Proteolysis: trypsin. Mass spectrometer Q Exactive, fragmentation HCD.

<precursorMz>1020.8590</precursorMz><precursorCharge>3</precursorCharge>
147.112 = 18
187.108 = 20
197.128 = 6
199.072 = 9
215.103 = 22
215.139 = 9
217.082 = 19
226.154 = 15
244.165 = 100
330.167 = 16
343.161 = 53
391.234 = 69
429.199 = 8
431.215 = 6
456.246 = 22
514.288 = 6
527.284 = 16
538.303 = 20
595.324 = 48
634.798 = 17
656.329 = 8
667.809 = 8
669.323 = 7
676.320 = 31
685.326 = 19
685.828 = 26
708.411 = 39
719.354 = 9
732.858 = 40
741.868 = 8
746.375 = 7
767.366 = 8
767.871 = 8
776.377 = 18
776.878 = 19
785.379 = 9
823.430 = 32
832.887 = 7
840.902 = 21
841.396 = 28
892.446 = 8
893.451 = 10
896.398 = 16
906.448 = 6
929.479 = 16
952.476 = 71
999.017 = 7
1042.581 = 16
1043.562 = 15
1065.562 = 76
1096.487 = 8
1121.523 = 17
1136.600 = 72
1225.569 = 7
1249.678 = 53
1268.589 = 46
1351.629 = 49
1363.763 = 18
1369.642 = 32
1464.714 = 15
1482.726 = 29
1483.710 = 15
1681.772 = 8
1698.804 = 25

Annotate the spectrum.
147.112 is y1 +K, 244.165 is y2 +P, 391.234 is y3 +F, 538.303 is y4 +F, 595.324 is y5 +G, 708.411 is y6 +L, 823.430 is y7 +D, 952.476 is y8 +E, 1065.562 is y9 +I, 1136.600 is y10 +A, 1249.678 is y11 +L, 215.103 is b2 +DV, 343.161 is b3 +Q, 456.246 is b4 +I, 527.284 is b5 +A, 656.329 is b6 +E, 892.446 is b8 +VH, 1121.523 is b10 +DN, 1268.589 is b11 +F, 634.798 is b11^2, 1369.642 is b12 +T, 685.326 is b12^2, 1482.726 is b13 +I, 741.868 is b13^2, 785.379 is b14^2 +S, 1698.804 is b15 +E, 906.448 is b16^2 +I, 226.154 is y2-H2O, 1351.629 is b12-H2O, 676.320 is b12-H2O^2, 1464.714 is b13-H2O, 732.858 is b13-H2O^2, 776.377 is b14-H2O^2, 776.878 is b14-NH3^2, 1681.772 is b15-NH3, 840.902 is b15-H2O^2, 841.396 is b15-NH3^2, 187.108 is a2, 197.128 is int. TI-H2O, 199.072 is int. SE-H2O, 215.139 is int. TI, 217.082 is int. SE, 330.167 is int. ISE, 429.199 is int. AIED, 431.215 is int. TISE, 685.828 is b12^2 iso1

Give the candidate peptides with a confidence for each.
DVQIAEVHDNFTISEILAIEDLGFFPK 0.99

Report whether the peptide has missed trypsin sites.
None present.